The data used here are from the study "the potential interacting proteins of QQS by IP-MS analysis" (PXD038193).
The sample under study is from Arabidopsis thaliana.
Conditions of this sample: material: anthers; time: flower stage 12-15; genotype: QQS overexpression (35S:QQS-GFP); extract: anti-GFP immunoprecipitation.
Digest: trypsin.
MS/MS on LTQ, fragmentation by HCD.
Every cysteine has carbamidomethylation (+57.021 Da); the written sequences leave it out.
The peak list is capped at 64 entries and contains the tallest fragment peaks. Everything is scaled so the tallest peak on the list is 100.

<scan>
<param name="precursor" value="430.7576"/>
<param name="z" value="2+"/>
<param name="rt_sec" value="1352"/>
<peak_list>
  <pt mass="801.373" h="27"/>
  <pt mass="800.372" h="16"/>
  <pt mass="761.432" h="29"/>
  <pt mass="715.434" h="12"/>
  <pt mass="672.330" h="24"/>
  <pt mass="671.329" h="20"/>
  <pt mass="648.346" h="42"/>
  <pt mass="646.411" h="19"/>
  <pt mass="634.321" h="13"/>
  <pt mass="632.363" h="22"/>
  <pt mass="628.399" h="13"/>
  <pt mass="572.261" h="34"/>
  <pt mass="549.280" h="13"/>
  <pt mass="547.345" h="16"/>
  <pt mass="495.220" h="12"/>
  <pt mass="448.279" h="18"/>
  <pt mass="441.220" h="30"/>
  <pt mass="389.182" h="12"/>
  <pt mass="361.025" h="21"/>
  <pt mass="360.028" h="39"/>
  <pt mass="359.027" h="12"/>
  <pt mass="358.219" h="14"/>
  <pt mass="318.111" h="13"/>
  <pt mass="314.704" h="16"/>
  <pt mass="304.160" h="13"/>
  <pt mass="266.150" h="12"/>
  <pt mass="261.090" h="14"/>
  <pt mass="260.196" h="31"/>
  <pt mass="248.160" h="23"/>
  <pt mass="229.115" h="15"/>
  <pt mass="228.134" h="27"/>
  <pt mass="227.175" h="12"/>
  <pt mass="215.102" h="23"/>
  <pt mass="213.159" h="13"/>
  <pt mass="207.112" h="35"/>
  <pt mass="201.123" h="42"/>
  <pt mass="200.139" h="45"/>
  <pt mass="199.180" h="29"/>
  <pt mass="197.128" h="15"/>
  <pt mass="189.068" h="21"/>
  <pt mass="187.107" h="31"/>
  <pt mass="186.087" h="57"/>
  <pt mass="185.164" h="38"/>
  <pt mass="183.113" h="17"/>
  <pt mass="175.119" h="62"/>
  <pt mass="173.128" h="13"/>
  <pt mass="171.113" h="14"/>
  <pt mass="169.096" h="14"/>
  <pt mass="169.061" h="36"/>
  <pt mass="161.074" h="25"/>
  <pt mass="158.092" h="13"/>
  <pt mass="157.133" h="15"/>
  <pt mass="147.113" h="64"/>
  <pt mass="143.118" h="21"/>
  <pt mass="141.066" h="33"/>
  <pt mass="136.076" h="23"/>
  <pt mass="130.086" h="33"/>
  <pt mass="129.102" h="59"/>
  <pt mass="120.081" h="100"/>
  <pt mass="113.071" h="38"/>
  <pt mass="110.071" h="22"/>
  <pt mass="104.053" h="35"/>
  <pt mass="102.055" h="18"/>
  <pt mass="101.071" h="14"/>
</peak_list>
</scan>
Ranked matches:
* VDVVSLTK 99%
Modifications: none
Chemical formula: C38H69N9O13
Calculated mass: 859.5015 Da
Error: -1.0 ppm
Intensity explained: 21%
Cleavages seen: 6 of 7
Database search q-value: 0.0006
Neutral mass: 859.501 Da
Order taken from the database: S5-L6
What each peak is:
y1-H2O 129.10
y1-NH3 130.09
y1 147.11
a2 187.11
b2 215.10
y2 248.16
y6-H2O^2 314.70
y4 448.28
y5 547.35
y6-H2O 628.40
y6 646.41
y7 761.43